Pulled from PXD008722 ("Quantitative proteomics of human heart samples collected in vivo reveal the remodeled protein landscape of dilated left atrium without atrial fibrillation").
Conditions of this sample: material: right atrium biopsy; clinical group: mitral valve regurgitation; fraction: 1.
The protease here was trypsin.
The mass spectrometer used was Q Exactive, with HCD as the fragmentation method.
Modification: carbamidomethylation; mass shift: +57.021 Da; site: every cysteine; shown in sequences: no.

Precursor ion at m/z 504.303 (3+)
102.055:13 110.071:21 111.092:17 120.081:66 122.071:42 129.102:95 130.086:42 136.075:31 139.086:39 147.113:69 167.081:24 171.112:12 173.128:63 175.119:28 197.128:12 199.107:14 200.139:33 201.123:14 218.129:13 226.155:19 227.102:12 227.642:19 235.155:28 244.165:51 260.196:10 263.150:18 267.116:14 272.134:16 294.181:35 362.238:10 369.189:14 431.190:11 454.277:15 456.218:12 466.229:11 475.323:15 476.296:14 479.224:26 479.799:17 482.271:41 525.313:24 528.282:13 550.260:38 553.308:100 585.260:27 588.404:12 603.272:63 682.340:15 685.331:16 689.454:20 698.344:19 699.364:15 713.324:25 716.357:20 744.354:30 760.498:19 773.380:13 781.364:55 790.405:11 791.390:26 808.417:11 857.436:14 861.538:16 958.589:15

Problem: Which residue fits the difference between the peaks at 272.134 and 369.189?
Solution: The difference is 97.055, which corresponds to proline (P), residue mass 97.053.

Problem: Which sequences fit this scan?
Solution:
1. RDPIAPTATLLSKK (confident)

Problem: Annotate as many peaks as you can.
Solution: 129.102 [y1-H2O], 130.086 [y1-NH3], 147.113 [y1], 272.134 [b2], 362.238 [y3], 369.189 [b3], 454.277 [a4], 475.323 [y4], 479.799 [y9++], 482.271 [b4], 525.313 [a5], 553.308 [b5], 588.404 [y5], 689.454 [y6], 760.498 [y7], 861.538 [y8], 958.589 [y9]

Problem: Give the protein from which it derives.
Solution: Nascent polypeptide-associated complex subunit alpha, muscle-specific form (NACA, E9PAV3), residues 1524 to 1537.